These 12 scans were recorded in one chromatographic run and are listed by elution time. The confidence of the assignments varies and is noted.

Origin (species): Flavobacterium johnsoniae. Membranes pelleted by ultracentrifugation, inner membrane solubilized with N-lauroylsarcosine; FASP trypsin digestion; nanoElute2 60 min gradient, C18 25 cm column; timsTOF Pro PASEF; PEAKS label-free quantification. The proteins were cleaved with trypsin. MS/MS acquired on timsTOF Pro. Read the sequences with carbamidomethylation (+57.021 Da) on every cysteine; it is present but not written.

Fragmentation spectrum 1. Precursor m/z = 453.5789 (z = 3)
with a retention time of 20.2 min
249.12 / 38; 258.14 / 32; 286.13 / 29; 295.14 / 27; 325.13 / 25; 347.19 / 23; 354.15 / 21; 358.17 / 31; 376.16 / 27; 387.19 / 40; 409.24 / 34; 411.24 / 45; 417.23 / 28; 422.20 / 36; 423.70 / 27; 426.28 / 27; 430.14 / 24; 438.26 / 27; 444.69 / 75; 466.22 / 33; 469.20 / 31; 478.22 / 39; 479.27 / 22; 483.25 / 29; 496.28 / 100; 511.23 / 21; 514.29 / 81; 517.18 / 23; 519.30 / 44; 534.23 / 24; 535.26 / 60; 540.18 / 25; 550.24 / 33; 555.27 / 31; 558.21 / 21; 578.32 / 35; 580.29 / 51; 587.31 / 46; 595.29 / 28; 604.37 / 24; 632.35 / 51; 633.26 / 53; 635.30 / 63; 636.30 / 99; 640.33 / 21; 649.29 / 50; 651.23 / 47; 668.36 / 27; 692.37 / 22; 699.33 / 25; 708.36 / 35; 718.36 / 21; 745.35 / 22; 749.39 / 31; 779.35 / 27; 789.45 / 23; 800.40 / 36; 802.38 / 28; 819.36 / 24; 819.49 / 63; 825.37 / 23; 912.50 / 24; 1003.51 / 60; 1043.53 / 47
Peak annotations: 496.28 -> b5-H2O | 514.29 -> b5 | 635.30 -> y5 | 1043.53 -> y9-NH3 | 587.31 -> y10++ | 387.19 -> y3-H2O | 578.32 -> y10-H2O++ | 258.14 -> y2-H2O | 534.23 -> y4
Best hit: ANLKSPLTEEEK
Confidence in the match: very likely
Mods: none
Calculated mass: 1357.7089 Da
Mass error: +4.4 ppm
Explained intensity: 20%
Bonds covered: 4 of 11
Order not fixed by the main ion series: A1-N2, L3-S5, P6-L7, E9-K12

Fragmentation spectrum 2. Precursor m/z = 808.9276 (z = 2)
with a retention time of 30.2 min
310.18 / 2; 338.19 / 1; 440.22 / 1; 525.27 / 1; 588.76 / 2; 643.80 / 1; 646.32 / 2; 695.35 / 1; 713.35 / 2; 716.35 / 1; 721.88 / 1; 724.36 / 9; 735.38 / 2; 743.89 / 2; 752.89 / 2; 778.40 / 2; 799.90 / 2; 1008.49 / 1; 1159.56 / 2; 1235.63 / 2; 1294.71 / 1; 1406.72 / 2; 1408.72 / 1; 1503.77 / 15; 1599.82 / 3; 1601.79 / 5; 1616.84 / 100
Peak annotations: 1616.84 -> prec | 1503.77 -> y13 | 1406.72 -> y12 | 1235.63 -> y10 | 778.40 -> b8 | 310.18 -> y2 | 695.35 -> y12-NH3++ | 1008.49 -> y8-NH3 | 525.27 -> y4
Best hit: IPNGPIADKWTNYK
Confidence in the match: very likely
Mods: none
Calculated mass: 1615.8358 Da
Mass error: +3.0 ppm
Explained intensity: 76%
Bonds covered: 6 of 13
Order not fixed by the main ion series: N3-G4, P5-D8, K9-W10, T11-N12, Y13-K14

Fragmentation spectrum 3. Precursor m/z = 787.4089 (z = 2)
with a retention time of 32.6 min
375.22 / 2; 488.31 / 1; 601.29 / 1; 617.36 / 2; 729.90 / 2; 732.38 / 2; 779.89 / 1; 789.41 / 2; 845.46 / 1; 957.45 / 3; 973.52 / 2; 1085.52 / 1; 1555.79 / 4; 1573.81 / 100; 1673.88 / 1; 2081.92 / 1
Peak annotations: 1573.81 -> prec | 957.45 -> b8 | 617.36 -> y5 | 973.52 -> y8 | 732.38 -> y6 | 375.22 -> y3 | 729.90 -> y12++ | 488.31 -> y4 | 845.46 -> y7 | 601.29 -> b5
Best hit: DKTQQQIDEILDK
Confidence in the match: very likely
Mods: none
Calculated mass: 1572.7995 Da
Mass error: +2.4 ppm
Explained intensity: 91%
Bonds covered: 7 of 12
Order not fixed by the main ion series: K2-Q5, L11-K13

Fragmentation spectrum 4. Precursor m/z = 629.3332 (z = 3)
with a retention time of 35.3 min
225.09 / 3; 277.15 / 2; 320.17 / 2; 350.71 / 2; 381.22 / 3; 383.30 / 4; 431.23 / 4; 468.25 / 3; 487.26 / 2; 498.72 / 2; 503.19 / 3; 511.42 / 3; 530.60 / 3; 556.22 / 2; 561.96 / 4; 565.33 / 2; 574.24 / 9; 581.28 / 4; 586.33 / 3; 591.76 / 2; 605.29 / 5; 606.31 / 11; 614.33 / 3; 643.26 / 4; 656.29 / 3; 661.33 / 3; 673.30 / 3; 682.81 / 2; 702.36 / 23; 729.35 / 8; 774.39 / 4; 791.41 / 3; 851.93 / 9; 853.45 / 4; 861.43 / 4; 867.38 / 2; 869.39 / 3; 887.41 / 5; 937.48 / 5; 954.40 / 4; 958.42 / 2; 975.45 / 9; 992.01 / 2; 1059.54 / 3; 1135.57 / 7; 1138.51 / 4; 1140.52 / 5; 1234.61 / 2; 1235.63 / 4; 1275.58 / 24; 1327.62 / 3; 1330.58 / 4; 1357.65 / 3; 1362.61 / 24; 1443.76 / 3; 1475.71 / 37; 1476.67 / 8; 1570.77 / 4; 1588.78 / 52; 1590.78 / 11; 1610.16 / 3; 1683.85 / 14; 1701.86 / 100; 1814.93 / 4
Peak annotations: 1701.86 -> y15 | 1588.78 -> y14 | 1475.71 -> y13 | 1275.58 -> y11 | 1362.61 -> y12 | 702.36 -> y6 | 1683.85 -> y15-H2O | 975.45 -> y9 | 729.35 -> y13-H2O++ | 1814.93 -> y16 | 1138.51 -> y10 | 861.43 -> b16-H2O++ | 1570.77 -> y14-H2O | 381.22 -> y3 | 503.19 -> SHYD internal | 468.25 -> y4 | 673.30 -> y12-NH3++ | 958.42 -> y9-NH3
Best hit: ALLLLSHYDSAPHSFSK
Confidence in the match: near certain
Mods: none
Calculated mass: 1884.9734 Da
Mass error: +2.3 ppm
Explained intensity: 64%
Bonds covered: 11 of 16
Order not fixed by the main ion series: D9-A11, P12-H13, F15-K17

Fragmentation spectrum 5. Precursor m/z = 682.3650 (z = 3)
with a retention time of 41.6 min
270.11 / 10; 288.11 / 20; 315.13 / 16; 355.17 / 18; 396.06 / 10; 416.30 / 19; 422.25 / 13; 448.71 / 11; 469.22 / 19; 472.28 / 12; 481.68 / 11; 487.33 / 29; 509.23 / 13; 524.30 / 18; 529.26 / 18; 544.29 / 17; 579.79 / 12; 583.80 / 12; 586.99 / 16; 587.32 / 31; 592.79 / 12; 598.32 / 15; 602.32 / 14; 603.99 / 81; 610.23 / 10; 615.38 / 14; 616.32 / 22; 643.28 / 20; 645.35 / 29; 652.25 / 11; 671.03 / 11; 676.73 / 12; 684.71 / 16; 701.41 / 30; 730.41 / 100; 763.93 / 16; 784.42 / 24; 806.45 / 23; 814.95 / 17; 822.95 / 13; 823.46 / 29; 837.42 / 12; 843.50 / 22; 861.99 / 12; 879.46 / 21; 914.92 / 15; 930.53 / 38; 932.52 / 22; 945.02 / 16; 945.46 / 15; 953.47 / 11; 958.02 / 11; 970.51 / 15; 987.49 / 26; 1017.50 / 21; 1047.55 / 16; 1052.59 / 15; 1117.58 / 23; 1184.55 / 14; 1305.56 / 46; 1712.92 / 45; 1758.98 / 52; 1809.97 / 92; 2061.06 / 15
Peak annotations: 730.41 -> y7 | 930.53 -> y9 | 701.41 -> y13++ | 487.33 -> y5 | 843.50 -> y8 | 529.26 -> b5 | 615.38 -> y6 | 822.95 -> y15++ | 422.25 -> y8++ | 592.79 -> b11-H2O++ | 270.11 -> b3-H2O
Best hit: ASEIQDKPFVSIDQALVGK
Confidence in the match: near certain
Mods: none
Calculated mass: 2044.0841 Da
Mass error: -5.3 ppm
Explained intensity: 21%
Bonds covered: 8 of 18
Order not fixed by the main ion series: A1-I4, K7-V10, A15-K19

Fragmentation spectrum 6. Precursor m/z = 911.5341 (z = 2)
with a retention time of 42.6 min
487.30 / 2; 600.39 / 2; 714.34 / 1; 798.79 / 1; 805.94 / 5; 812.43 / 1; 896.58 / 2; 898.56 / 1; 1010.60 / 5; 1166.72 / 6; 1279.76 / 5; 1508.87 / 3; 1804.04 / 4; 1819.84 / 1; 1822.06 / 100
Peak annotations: 1822.06 -> prec | 1166.72 -> y12 | 1279.76 -> y13 | 1010.60 -> y10 | 1508.87 -> y15 | 600.39 -> y6 | 487.30 -> y5 | 896.58 -> y9
Best hit: VLTNDLGVNPAKLIAAGR
Confidence in the match: very likely
Mods: none
Calculated mass: 1821.0472 Da
Mass error: +3.5 ppm
Explained intensity: 89%
Bonds covered: 7 of 17
Order not fixed by the main ion series: V1-T3, N4-D5, G7-V8, P10-K12, I14-R18

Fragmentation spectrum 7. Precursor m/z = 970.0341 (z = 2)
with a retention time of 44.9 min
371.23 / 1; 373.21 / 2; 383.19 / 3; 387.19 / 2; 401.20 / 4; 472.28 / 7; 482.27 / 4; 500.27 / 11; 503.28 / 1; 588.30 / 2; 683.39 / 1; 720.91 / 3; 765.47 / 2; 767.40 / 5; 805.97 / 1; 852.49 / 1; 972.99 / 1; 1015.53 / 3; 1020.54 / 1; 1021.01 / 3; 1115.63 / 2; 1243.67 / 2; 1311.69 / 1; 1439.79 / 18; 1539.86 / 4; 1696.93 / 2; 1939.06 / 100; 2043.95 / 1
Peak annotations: 1939.06 -> prec | 1439.79 -> y12 | 500.27 -> b5 | 401.20 -> b4 | 482.27 -> b5-H2O | 383.19 -> b4-H2O | 588.30 -> PVEVY internal | 1243.67 -> y10 | 765.47 -> y6 | 387.19 -> ESAV internal | 1696.93 -> y15 | 373.21 -> a4 | 852.49 -> y7
Best hit: LESAVPVEVYSPVFFKK
Confidence in the match: very likely
Mods: none
Calculated mass: 1938.0503 Da
Mass error: +1.8 ppm
Explained intensity: 80%
Bonds covered: 6 of 16
Order not fixed by the main ion series: L1-E2, S3-A4, P6-V7, E8-Y10, P12-K17

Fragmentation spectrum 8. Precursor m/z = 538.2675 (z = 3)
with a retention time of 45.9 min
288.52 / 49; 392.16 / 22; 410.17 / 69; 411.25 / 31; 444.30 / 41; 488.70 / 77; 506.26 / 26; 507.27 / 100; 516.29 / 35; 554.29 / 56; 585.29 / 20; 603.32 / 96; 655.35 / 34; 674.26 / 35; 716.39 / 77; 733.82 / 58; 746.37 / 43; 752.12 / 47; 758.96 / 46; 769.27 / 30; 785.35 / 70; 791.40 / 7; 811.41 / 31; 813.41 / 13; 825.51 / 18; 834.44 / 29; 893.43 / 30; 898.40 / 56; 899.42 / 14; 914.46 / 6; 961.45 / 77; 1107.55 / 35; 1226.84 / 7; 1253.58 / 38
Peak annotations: 603.32 -> b5 | 716.39 -> b6 | 1253.58 -> y10-NH3 | 1107.55 -> b9 | 506.26 -> y4 | 813.41 -> b7-H2O
Best hit: DVKPYLDEFLMDK
Confidence in the match: very likely
Mods: none
Calculated mass: 1611.7854 Da
Mass error: -3.0 ppm
Explained intensity: 20%
Bonds covered: 3 of 12
Order not fixed by the main ion series: D1-Y5, D7-F9, L10-K13

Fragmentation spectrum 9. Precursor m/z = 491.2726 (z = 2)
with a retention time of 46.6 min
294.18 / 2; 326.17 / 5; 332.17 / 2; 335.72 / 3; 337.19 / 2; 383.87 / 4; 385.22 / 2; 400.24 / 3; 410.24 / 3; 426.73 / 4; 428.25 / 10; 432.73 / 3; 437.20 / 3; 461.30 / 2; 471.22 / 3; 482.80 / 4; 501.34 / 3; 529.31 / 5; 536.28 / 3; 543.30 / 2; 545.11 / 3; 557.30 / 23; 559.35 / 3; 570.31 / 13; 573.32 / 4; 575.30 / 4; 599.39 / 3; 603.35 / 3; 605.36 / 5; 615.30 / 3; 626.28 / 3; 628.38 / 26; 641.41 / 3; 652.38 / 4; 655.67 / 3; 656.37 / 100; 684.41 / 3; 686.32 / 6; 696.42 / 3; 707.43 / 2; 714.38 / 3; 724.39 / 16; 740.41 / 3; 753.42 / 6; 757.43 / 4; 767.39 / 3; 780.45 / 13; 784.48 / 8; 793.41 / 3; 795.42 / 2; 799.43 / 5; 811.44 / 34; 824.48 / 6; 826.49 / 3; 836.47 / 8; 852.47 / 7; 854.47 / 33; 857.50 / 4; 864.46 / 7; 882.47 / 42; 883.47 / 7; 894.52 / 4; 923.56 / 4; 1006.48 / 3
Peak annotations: 656.37 -> y6 | 557.30 -> y5 | 753.42 -> y7 | 326.17 -> b3 | 536.28 -> PVNQP internal
Best hit: DIPVNQPAK
Confidence in the match: very likely
Mods: none
Calculated mass: 980.5291 Da
Mass error: +1.6 ppm
Explained intensity: 27%
Bonds covered: 3 of 8
Order not fixed by the main ion series: D1-I2, N5-K9

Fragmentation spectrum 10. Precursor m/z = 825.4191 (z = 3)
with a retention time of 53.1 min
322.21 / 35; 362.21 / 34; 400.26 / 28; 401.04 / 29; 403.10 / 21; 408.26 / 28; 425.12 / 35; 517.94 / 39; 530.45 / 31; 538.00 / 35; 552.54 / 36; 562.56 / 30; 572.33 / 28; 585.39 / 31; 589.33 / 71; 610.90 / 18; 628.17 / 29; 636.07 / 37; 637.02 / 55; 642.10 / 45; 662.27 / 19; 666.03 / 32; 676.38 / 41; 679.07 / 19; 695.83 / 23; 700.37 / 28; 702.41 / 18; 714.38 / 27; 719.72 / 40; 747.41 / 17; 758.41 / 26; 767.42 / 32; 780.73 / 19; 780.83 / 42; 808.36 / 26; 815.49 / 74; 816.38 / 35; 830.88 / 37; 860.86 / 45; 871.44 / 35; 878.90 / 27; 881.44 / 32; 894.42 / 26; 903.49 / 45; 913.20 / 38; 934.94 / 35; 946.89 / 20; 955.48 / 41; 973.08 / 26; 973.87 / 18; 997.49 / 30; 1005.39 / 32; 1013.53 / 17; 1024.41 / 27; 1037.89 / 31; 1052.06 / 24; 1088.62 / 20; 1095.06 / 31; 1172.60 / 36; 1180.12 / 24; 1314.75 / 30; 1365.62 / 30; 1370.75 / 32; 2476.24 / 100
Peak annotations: 815.49 -> y7 | 589.33 -> y5 | 780.83 -> b13++ | 934.94 -> b16-NH3++ | 702.41 -> y6
Best hit: MFKDVINYFDDGDVLILNNTK
Confidence in the match: toss-up

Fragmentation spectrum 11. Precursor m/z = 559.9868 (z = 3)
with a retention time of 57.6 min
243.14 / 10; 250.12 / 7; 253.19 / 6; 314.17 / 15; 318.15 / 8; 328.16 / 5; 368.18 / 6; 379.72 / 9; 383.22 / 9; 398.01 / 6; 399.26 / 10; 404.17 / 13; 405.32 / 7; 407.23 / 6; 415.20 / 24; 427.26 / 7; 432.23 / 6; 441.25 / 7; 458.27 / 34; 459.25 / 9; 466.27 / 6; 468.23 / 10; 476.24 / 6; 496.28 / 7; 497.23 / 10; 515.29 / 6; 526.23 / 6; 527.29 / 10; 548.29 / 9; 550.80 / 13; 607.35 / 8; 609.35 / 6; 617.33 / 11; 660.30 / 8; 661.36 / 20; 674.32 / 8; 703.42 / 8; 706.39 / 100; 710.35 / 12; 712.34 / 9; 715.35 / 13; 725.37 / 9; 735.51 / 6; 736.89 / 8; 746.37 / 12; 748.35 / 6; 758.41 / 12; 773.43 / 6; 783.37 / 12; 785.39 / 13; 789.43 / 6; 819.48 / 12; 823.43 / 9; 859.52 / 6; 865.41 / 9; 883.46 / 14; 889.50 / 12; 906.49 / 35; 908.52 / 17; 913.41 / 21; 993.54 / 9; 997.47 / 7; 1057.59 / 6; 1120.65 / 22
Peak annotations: 706.39 -> y6 | 906.49 -> y8 | 458.27 -> y4 | 314.17 -> b3 | 819.48 -> y7 | 617.33 -> y11-H2O++ | 527.29 -> y9++ | 399.26 -> a4 | 607.35 -> b6-H2O | 441.25 -> y4-NH3 | 427.26 -> b4
Best hit: ALEIPTFSIFTPSVR
Confidence in the match: very likely
Mods: none
Calculated mass: 1676.9138 Da
Mass error: +14.8 ppm
Explained intensity: 33%
Bonds covered: 7 of 14
Order not fixed by the main ion series: A1-E3, P5-T6, F10-T11, P12-R15

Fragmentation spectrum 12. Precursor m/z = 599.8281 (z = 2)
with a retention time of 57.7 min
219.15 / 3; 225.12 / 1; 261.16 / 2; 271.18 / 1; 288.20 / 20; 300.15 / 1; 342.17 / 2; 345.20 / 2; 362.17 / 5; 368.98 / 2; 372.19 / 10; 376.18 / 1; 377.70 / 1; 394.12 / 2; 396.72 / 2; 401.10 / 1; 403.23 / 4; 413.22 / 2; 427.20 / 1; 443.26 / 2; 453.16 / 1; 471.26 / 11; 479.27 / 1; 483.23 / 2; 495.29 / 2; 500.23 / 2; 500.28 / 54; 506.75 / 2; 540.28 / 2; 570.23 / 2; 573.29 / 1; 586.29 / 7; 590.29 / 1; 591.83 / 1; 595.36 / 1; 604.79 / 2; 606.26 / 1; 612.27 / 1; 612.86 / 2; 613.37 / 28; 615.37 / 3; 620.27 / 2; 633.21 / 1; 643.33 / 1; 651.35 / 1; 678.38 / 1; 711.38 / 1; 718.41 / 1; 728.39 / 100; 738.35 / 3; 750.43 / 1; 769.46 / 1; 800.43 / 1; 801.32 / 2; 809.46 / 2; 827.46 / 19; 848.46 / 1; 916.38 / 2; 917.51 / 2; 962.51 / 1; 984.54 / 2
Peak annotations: 728.39 -> y6 | 500.28 -> y4 | 613.37 -> y5 | 288.20 -> y2 | 827.46 -> y7 | 471.26 -> b4 | 372.19 -> b3 | 586.29 -> b5 | 362.17 -> FVD internal | 403.23 -> y3 | 261.16 -> IF internal | 443.26 -> a4 | 809.46 -> y7-H2O | 271.18 -> y2-NH3 | 595.36 -> y5-H2O | 225.12 -> b2
Best hit: [Gln->pyro-Glu]-QIFVDLPDIR
Confidence in the match: near certain
Mods: cyclisation to pyroglutamate on the N-terminus
Calculated mass: 1197.6394 Da
Mass error: +1.9 ppm
Explained intensity: 78%
Bonds covered: 7 of 9
Order not fixed by the main ion series: Q1-I2, I9-R10